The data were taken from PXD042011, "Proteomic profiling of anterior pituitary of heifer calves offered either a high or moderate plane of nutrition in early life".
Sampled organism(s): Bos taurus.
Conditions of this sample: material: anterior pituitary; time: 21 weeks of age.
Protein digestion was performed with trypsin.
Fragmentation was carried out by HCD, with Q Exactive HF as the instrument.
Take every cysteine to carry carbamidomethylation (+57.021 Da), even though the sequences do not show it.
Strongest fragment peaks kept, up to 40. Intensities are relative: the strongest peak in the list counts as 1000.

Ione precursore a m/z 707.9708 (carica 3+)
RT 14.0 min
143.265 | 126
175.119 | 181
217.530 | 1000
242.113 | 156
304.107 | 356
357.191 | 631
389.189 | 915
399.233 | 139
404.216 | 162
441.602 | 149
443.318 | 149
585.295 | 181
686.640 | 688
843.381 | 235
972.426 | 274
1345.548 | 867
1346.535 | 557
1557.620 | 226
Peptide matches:
#1 RLEGEEEEEEDPDRSM(ox)R | strong
PTMs: oxidation on M16
Molecular formula: C82H132N26O38S
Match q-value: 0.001
From protein: Chromogranin-A (CHGA, P05059)
Taxon: Bos taurus
Observed mass: 2120.891 Da
Order taken from the database: R1-E3, G4-E5, E9-D11, P12-D13, R14-M16
Peak annotations:
143.265 | 126 none
175.119 | 181 y1+
217.530 | 1000 none
242.113 | 156 none
304.107 | 356 none
357.191 | 631 y6-CH4SO++
389.189 | 915 y6++
399.233 | 139 b3+
404.216 | 162 none
441.602 | 149 none
443.318 | 149 none
585.295 | 181 b5+
686.640 | 688 precursor-CH4SO+++
843.381 | 235 b7+
972.426 | 274 b8+
1345.548 | 867 b11+
1346.535 | 557 none
1557.620 | 226 b13+